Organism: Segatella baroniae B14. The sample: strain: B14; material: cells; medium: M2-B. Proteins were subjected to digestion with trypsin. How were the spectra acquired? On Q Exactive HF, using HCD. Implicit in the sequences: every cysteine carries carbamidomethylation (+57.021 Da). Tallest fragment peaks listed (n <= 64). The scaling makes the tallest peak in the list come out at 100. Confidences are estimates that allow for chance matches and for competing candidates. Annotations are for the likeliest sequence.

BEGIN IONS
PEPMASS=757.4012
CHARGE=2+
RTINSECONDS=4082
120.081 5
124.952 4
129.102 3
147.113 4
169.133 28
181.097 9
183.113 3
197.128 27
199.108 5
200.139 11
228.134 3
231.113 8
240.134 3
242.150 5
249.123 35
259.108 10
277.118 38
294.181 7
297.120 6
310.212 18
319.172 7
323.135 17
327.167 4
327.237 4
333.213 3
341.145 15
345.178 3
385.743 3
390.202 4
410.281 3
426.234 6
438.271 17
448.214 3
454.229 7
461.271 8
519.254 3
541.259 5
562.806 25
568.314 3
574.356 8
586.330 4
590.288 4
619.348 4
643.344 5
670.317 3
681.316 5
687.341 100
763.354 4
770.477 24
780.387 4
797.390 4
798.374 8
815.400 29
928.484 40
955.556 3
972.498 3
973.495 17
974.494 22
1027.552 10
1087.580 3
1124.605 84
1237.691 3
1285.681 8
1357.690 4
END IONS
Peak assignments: 319.172: y3, 448.214: y4, 519.254: y5, 590.288: y6, 687.341: y7, 815.400: y8, 928.484: y9, 1027.552: y10, 1124.605: y11, 562.806: y11++, 1237.691: y12, 619.348: y12++, 277.118: b2, 390.202: b3, 670.317: y7-NH3, 797.390: y8-H2O, 798.374: y8-NH3, 259.108: b2-H2O, 568.314: b5-H2O, 249.123: a2, 169.133: int. PV-CO, 197.128: int. PV, 240.134: int. PAA, 242.150: int. LQ, 310.212: int. LPV, 438.271: int. PVLQ, 120.081: imm. F
Peptide: EFLPVLQPAAESGR (prob. 99%)
Mods: none
Formula: C68H108N18O21
Calculated mass: 1512.7936 Da
Error: -3.8 ppm
Organism: Segatella baroniae
Neutral mass: 1512.788 Da
Order not fixed by the main ion series: E1-F2, S12-R14